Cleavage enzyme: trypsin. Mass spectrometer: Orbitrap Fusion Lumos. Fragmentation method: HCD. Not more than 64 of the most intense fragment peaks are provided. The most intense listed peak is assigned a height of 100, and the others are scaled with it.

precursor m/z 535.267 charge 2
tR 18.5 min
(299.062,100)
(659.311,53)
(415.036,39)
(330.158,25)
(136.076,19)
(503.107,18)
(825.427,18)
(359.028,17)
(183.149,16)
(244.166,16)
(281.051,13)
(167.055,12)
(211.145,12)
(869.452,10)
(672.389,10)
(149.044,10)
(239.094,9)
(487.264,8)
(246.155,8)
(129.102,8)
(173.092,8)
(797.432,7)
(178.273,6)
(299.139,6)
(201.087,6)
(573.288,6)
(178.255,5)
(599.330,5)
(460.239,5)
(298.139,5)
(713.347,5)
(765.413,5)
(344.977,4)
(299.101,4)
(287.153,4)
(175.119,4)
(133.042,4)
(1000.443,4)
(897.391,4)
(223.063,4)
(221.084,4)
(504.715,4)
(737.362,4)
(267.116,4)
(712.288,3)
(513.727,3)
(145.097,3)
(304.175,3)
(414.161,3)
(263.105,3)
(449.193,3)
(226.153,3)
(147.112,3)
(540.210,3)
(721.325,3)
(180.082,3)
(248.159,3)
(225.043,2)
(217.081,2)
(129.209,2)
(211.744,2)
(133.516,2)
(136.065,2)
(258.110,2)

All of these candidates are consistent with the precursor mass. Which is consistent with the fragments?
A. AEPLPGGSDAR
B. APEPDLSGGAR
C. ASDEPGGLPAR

It's A: AEPLPGGSDAR. Counting the matched b and y ions gives 7 for A, 3 for B and 2 for C.

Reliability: fairly high
What each peak is: y7 659.31; y7 2+ 330.16; y9 869.45; y2 246.16; a2 173.09; b2 201.09; b3 298.14; y1 175.12; int(PGGSD) 414.16